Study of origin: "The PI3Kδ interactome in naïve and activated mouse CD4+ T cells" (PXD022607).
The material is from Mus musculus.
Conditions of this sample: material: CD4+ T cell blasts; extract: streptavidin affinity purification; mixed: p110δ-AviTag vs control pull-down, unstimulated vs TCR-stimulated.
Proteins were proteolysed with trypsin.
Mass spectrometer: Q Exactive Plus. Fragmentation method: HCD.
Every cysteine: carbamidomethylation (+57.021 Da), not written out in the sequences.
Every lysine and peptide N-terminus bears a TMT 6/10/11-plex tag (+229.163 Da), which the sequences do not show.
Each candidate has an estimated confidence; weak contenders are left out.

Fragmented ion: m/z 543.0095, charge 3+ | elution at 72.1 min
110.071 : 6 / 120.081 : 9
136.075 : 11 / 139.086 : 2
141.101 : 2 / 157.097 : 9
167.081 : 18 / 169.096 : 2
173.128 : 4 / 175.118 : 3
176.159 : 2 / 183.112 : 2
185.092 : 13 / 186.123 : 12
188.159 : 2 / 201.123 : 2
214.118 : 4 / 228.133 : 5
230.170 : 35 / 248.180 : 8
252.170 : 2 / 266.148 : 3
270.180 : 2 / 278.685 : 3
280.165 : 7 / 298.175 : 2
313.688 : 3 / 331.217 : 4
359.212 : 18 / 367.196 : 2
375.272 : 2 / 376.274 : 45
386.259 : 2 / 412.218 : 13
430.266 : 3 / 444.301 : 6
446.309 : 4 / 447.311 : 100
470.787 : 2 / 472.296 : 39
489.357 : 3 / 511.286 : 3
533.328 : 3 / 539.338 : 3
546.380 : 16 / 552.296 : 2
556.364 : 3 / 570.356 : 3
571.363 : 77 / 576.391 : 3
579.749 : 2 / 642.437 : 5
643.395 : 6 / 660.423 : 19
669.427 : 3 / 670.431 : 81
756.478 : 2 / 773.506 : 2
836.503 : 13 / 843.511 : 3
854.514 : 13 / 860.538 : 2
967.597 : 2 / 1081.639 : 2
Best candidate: EIVVPSLNVAK, probability 99%
Modifications: only the fixed ones
Chemical formula: C69[13C]8H133N15[15N]2O20
Monoisotopic mass: 1626.0122 Da
Error: -3.4 ppm
Share of listed intensity explained: 86%
Cleavages seen: 10 of 10
Observed mass: 1626.007 Da
Marked peaks: 376.27 y1, 447.31 y2, 546.38 y3, 660.42 y4, 773.51 y5, 860.54 y6, 359.21 b1, 472.30 b2, 571.36 b3, 670.43 b4, 854.51 b6, 967.60 b7, 1081.64 b8, 643.40 y4-17, 756.48 y5-17, 843.51 y6-17, 470.79 y7-17^2, 836.50 b6-18, 331.22 a1, 444.30 a2, 642.44 a4, 157.10 internal PS-28, 167.08 internal PS-18, 173.13 internal SL-28, 183.11 internal SL-18, 185.09 internal PS, 186.12 internal NV-28, 201.12 internal SL, 214.12 internal NV, 228.13 internal LN, 280.17 internal PSL-18, 298.18 internal PSL, 412.22 internal PSLN, 511.29 internal PSLNV, 230.17 cleaved tag